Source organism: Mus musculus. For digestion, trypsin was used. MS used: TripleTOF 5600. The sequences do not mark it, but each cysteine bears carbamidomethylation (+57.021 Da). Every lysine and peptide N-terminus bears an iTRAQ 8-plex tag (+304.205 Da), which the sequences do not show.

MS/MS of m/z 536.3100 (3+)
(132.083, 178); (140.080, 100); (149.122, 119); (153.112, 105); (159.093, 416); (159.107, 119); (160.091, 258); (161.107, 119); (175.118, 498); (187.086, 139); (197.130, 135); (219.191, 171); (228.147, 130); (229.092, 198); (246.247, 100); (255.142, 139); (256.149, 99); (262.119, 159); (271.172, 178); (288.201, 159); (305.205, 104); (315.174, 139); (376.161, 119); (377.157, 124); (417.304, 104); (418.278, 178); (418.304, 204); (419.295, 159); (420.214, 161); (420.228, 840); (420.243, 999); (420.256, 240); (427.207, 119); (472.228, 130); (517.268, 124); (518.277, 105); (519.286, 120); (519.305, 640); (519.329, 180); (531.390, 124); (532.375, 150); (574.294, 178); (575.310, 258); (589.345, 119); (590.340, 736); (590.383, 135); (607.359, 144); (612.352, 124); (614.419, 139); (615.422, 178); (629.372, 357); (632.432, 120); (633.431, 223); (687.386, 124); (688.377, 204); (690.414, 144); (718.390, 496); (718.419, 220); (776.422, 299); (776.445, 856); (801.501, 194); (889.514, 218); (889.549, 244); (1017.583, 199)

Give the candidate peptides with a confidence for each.
DVAQIFNNILR (high, 99%)

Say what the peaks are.
y1: 175.118
y2: 288.201
y5: 629.372
y6: 776.445
y7: 889.514
y8: 1017.583
b1: 420.243
b2: 519.305
b3: 590.340
b4: 718.390
y2-NH3: 271.172
y5-NH3: 612.352
FNN internal: 376.161

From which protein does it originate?
Calcium-binding protein 39 (Cab39, Q06138), residues 97 to 107.

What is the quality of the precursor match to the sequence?
Theory gives m/z 536.3121; the error is then -4.0 ppm.

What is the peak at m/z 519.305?
The signal at m/z 519.305 is annotated b2: the first 2 residues (DV), charge 1+.